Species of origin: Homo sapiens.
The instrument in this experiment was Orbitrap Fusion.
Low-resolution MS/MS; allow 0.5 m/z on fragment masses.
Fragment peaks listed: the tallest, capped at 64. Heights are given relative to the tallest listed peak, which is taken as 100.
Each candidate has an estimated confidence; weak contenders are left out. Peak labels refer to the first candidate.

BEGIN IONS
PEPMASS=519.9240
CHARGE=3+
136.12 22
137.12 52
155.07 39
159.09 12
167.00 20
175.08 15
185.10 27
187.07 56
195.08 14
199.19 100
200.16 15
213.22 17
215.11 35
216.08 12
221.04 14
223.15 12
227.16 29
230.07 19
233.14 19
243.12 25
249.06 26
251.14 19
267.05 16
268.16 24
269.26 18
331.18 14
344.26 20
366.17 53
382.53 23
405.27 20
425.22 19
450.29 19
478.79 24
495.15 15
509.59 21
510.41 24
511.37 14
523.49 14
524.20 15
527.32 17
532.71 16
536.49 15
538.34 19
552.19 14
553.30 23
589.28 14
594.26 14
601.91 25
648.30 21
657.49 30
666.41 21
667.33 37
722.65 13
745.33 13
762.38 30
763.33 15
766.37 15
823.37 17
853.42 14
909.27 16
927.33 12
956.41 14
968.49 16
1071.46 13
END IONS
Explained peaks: y1 = 155.07, y2 = 268.16, y3 = 405.27, y5 = 648.30, y6 = 762.38, y7^2 = 450.29, y8 = 956.41, y8^2 = 478.79, y9 = 1071.46, y9^2 = 536.49, y10^2 = 601.91, y11^2 = 666.41, b2 = 227.16, y1-H2O = 137.12, y2-NH3 = 251.14, y6-NH3 = 745.33, a2 = 199.19, y6 isotope = 763.33
Likeliest peptide: LLEMDGHNQDHLK(+8.01) [0.99]
Modified residues: a heavy SILAC label on K13 | Formula: C59[13C]6H104N18[15N]2O22S | Calculated mass: 1556.7497 Da | Taxon: Homo sapiens | Observed mass: 1556.750 Da | Residues whose order the peaks leave open: Q9-D10